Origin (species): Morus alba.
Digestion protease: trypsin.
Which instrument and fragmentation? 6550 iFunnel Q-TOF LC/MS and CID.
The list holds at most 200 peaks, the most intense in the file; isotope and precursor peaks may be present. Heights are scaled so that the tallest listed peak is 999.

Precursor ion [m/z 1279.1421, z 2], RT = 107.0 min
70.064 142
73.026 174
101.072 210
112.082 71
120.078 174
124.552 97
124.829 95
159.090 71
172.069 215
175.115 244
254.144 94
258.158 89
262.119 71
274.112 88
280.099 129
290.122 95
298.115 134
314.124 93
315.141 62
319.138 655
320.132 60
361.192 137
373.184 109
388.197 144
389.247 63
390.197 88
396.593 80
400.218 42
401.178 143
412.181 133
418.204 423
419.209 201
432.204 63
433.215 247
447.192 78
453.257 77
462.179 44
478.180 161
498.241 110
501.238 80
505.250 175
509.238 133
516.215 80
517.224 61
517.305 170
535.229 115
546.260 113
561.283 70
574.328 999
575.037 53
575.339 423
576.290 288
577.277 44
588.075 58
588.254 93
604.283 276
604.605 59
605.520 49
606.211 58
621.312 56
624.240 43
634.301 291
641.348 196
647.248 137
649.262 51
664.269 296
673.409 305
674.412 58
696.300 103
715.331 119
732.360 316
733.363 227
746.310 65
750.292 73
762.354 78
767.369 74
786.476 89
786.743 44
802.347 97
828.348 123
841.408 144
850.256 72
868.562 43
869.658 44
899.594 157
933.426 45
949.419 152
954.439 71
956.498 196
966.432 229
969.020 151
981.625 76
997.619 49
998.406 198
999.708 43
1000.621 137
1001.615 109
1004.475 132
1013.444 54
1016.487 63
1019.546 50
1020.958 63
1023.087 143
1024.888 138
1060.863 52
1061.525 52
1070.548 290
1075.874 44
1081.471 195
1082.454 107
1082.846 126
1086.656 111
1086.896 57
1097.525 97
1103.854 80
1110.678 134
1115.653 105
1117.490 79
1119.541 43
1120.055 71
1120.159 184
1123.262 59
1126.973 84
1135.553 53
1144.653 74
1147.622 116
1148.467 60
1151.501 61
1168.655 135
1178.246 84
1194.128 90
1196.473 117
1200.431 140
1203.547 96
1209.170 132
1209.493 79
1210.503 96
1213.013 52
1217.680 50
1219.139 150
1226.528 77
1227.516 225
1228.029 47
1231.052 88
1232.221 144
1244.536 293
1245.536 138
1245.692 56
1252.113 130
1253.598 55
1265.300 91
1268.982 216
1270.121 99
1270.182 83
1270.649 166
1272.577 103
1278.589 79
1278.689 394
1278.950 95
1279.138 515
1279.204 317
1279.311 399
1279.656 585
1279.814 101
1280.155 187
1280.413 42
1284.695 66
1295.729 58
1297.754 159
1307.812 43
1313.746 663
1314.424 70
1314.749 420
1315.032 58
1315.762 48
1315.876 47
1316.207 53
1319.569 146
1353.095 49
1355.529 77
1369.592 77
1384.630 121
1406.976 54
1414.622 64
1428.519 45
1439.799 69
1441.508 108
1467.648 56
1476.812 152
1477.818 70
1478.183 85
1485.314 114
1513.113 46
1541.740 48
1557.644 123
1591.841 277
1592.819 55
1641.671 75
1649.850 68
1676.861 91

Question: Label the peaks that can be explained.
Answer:
175.115: y(1) +R
389.247: y(3) +TL
517.305: y(4) +Q
574.328: y(5) +G
673.409: y(6) +V
786.476: y(7) +L
1000.621: y(9) +TL
1115.653: y(10) +D
1313.746: y(12) +PT
1476.812: y(13) +Y
1591.841: y(14) +D
1070.548: y(18)(2+)
1120.055: y(19)(2+) +V
172.069: b(2) +GN
319.138: b(3) +F
418.204: b(4) +V
604.283: b(5) +W
732.360: b(6) +Q
966.432: b(8) +SF
1081.471: b(9) +D
1244.536: b(10) +Y
1557.644: b(13) +PTD
1295.729: y(12)-H2O
1061.525: y(18)-H2O(2+)
401.178: b(4)-NH3
715.331: b(6)-NH3
802.347: b(7)-NH3
949.419: b(8)-NH3
1226.528: b(10)-H2O
1227.516: b(10)-NH3
1641.671: b(14)-NH3
576.290: a(5)
1270.121: prec-H2O(2+)
1270.649: prec-NH3(2+)
1279.138: prec(2+)
262.119: int(NF)
400.218: int(GQTL)
561.283: int(FVWQ)
641.348: int(PTDTLL)
70.064: imm(P)
101.072: imm(Q)
120.078: imm(F)
159.090: imm(W)
419.209: b(4)+i
674.412: y(6)+i
733.363: b(6)+i
1245.536: b(10)+i
1314.749: y(12)+i
1315.762: y(12)+2i
1477.818: y(13)+i

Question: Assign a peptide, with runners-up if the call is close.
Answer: GNFVWQSFDYPTDTLLVGQTLR
Certainty: 0.99

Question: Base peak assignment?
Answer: You are looking at y(5) at m/z 574.328, which corresponds to the last 5 residues (GQTLR), charge 1+.

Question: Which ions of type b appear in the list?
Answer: b2, b3, b4, b5, b6, b8, b9, b10 and b13.

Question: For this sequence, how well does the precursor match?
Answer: The theoretical value, m/z 1279.1397, yields a relative error of +1.9 ppm.

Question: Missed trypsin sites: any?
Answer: Missed sites: 0.